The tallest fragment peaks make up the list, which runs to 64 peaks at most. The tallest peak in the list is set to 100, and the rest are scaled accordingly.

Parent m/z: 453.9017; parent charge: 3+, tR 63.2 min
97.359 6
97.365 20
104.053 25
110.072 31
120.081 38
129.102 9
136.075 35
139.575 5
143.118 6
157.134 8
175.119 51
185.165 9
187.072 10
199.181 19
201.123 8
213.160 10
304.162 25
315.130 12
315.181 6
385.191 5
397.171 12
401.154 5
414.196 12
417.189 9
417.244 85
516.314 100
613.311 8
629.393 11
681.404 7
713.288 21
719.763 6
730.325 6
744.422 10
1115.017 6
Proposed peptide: QGEVMADIVLER, very high
Mods: none; Molecular formula: C57H98N16O20S; Theoretical neutral mass: 1358.6864 Da; Mass error: -2.3 ppm; Share of listed intensity explained: 62%; Bonds covered: 8 of 11; Protein: Amino acid/amide ABC transporter substrate-binding protein, HAAT family (Pden_3932, A1B904); Position in protein: 149-160; Species: Paracoccus denitrificans; Measured neutral mass: 1358.683 Da
Fragment assignments: y1+ at 175.119, y2+ at 304.162, y3+ at 417.244, y4+ at 516.314, y5+ at 629.393, y6+ at 744.422, b3+ at 315.130, b4+ at 414.196, b4-NH3+ at 397.171, b7-H2O+ at 713.288, IV-CO internal at 185.165, GE internal at 187.072, IV internal at 213.160, imm. M at 104.053

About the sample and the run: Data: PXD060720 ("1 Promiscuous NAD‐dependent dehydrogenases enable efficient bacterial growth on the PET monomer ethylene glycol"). Material from Paracoccus denitrificans SD1 was analysed. Sample details: material: cells. For digestion, trypsin was used. Acquired on Orbitrap Exploris 480 with HCD.